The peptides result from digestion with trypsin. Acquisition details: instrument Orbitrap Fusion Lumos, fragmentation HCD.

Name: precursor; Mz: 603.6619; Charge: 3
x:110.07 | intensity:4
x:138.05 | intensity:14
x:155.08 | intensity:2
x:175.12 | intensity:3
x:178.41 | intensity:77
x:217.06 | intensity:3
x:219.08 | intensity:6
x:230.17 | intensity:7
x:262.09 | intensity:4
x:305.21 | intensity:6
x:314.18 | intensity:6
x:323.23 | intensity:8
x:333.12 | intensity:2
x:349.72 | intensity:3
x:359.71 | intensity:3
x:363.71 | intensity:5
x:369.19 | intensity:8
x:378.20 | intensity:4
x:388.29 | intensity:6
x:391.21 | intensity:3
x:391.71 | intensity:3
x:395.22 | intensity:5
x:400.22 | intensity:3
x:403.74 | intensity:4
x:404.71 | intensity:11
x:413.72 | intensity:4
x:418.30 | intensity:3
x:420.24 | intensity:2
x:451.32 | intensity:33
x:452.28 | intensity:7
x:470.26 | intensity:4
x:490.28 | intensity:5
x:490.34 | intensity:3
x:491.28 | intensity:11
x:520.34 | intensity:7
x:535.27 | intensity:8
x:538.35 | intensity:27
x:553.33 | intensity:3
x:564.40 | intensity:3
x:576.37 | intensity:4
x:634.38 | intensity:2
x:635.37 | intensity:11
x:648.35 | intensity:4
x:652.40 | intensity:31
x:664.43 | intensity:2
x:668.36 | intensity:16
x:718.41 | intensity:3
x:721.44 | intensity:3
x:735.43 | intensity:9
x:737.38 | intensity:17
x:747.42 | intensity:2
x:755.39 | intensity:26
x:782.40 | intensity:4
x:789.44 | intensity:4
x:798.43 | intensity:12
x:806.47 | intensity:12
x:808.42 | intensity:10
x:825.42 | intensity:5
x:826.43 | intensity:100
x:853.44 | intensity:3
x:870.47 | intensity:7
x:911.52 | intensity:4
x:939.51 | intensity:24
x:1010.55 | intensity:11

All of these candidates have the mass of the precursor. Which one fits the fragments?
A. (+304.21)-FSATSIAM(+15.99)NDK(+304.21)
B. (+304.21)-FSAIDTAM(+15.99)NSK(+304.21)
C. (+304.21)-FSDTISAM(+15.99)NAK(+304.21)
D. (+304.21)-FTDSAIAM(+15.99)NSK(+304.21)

D, that is, (+304.21)-FTDSAIAM(+15.99)NSK(+304.21).

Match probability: 0.99
Fragment ions:
b5: 826.43
y1: 451.32
y3: 652.40
y2: 538.35
b4: 755.39
b6: 939.51
b4-H2O: 737.38
b3: 668.36
a5: 798.43
y5-CH4SO: 806.47
y3-NH3: 635.37
b7: 1010.55
b5-H2O: 808.42
y4-CH4SO: 735.43
b1: 452.28
y5: 870.47
y2-H2O: 520.34
cleaved tag: 305.21
internal-AM(+15.99): 219.08
internal-M(+15.99)N: 262.09
a6: 911.52
y4-NH3: 782.40
y5-NH3: 853.44
y4-NH3(2+): 391.71
b2: 553.33
y4(2+): 400.22
y4-H2O(2+): 391.21
internal-AM(+15.99)N: 333.12
y3-H2O: 634.38